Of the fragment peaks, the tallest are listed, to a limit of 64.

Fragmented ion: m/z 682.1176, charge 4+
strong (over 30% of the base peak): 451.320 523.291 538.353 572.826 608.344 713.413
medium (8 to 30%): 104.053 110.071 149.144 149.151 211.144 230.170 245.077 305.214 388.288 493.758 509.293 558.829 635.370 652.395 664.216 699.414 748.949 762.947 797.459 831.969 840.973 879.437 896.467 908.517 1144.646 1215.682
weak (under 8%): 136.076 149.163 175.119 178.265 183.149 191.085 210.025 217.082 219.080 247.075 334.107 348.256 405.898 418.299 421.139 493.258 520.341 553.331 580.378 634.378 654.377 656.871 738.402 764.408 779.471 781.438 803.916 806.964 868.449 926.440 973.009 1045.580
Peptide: (+304.21)-KFAQEHVAPLVSSMDENSK(+304.21)
Confidence: 0.85
Other candidates: K(+304.21)FAQEHVAPLVSSMDENSK(+304.21) - 0.10
Same sequence; the site is what is uncertain.
Formula: C107[13C]14H195N27[15N]4O37S
Calculated monoisotopic mass: 2724.4402 Da
Share of listed intensity explained: 76%
Backbone bonds with an ion: 14 of 18
Protein's organism: Mus musculus
Order not fixed by the main ion series: K1-F2, A3-Q4, S12-M14
Assigned peaks under the best match:
- 104.053: imm M
- 110.071: imm H
- 183.149: int(PL-CO)
- 191.085: int(SM-CO)
- 211.144: int(PL)
- 217.082: int(DE-CO)
- 219.080: int(SM)
- 245.077: int(DE)
- 247.075: int(MD)
- 305.214: cleaved tag
- 334.107: int(SMD)
- 405.898: b8^3
- 421.139: int(SSMD)
- 451.320: y1
- 520.341: y2-H2O
- 523.291: b6^2
- 538.353: y2
- 572.826: b7^2
- 580.378: b2
- 608.344: b8^2
- 635.370: y3-NH3
- 652.395: y3
- 656.871: b9^2
- 713.413: b10^2
- 762.947: b11^2
- 764.408: y4-NH3
- 779.471: b4
- 781.438: y4
- 797.459: b12-H2O^2
- 840.973: b13-H2O^2
- 879.437: y5-NH3
- 896.467: y5
- 908.517: b5
- 973.009: b15^2
- 1045.580: b6
- 1144.646: b7
- 1215.682: b8

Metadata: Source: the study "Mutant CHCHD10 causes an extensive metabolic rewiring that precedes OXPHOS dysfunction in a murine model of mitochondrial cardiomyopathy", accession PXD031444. Source organism: Mus musculus. Experimental condition: material: heart. Enzymatic digestion was performed using trypsin. Acquired on Orbitrap Fusion Lumos with HCD.